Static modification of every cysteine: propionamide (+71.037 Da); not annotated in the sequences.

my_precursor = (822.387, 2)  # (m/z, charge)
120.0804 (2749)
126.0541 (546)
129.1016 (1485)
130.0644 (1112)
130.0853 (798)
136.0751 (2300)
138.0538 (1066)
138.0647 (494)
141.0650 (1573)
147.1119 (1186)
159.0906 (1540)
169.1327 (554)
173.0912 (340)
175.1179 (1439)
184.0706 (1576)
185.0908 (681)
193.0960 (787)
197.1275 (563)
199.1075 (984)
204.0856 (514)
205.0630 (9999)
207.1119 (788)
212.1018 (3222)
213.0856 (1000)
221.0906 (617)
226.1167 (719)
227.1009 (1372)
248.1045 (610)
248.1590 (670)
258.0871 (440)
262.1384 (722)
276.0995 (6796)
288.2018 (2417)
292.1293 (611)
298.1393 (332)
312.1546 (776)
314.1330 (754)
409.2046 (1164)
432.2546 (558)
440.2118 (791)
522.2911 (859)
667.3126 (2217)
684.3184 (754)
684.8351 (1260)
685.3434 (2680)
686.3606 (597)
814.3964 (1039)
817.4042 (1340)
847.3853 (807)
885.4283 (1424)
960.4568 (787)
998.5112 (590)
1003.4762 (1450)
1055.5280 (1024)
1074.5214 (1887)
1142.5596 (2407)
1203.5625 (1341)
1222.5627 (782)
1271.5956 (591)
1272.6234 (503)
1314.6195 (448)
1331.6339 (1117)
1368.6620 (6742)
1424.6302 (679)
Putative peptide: M[+15.9949]GAPESGLAEYLFDK
Match confidence: 99%
Modifications: oxidation on M1; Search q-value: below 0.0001; Protein match: Ferritin heavy chain (FTH1, P02794); Protein positions: 159-173; Measured neutral mass: 1642.759 Da
Fragment ions: 205.0630 (b2), 276.0995 (b3), 1368.6620 (y12), 212.1018 (b3-64), 120.0804 (imm F), 685.3434 (y5), 1142.5596 (y10), 136.0751 (imm Y), 141.0650 (b2-64), 129.1016 (y1-18), 885.4283 (y7), 227.1009 (PE internal), 684.8351 (y12^2), 147.1119 (y1), 409.2046 (y3), 814.3964 (y6), 1055.5280 (y9), 199.1075 (PE-28 internal), 522.2911 (y4), 130.0853 (y1-17), 314.1330 (PES internal), 262.1384 (y2), 226.1167 (GAP internal), 248.1045 (a3), 1271.5956 (y11), 998.5112 (y8), 258.0871 (b3-18), 298.1393 (APE internal)

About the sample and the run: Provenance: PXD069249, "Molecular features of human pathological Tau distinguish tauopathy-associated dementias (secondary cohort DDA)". Taxon: Homo sapiens. Sample conditions: material: brain tissue, Brodmann area 39; extract: sarkosyl-insoluble fraction; clinical group: progressive supranuclear palsy. Peptides were produced with trypsin as the protease. The instrument was Q Exactive HF, and the fragmentation method was HCD.